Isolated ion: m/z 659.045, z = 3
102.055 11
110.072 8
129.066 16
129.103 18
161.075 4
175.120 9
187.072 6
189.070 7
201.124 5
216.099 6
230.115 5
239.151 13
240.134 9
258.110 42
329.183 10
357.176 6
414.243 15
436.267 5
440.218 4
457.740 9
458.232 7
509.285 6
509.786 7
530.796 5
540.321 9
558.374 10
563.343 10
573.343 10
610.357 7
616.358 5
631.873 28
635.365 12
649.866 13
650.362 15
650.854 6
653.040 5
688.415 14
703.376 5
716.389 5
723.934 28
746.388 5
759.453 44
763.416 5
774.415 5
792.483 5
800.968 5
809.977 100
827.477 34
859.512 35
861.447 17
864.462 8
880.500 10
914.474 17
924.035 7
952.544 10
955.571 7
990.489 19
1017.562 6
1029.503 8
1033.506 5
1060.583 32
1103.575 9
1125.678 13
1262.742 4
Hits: {"AGEVTAALHGLKPGDKVGVR": "near certain"}
PTMs: none | Protein match: Hydrogenase, putative (DVU_2399, Q729F2) | Protein positions: 85-104 | Precursor neutral mass: 1974.113 Da
Identified fragments: 175.120 [y1] | 558.374 [y5] | 827.477 [y8] | 414.243 [y8^2+] | 955.571 [y9] | 1125.678 [y11] | 563.343 [y11^2+] | 1262.742 [y12] | 631.873 [y12^2+] | 688.415 [y13^2+] | 723.934 [y14^2+] | 759.453 [y15^2+] | 809.977 [y16^2+] | 859.512 [y17^2+] | 573.343 [y17^3+] | 924.035 [y18^2+] | 616.358 [y18^3+] | 952.544 [y19^2+] | 635.365 [y19^3+] | 129.066 [b2] | 258.110 [b3] | 357.176 [b4] | 800.968 [y16-H2O^2+] | 440.218 [b5-H2O] | 230.115 [a3] | 653.040 [precursor-H2O^3+] | 187.072 [int. GE] | 201.124 [int. VT] | 436.267 [int. HGLK] | 102.055 [imm(E)] | 110.072 [imm(H)]
Further peaks fit a co-eluting peptide: NTLESAQTELGR, charge 2, m/z 659.84; its peaks: 216.099 [b2] | 329.183 [b3] | 703.376 [y6] | 774.415 [y7] | 861.447 [y8] | 990.489 [y9] | 1103.575 [y10]

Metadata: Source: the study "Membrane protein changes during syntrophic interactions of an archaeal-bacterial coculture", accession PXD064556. The study covers Nitratidesulfovibrio vulgaris str. Hildenborough and Methanococcus maripaludis S2. Sample details: material: whole cells; medium: CCMA medium, anaerobic, 37 °C; time: stationary phase. Proteolysis: trypsin. Spectra were acquired by HCD fragmentation; the instrument was Orbitrap Exploris 480.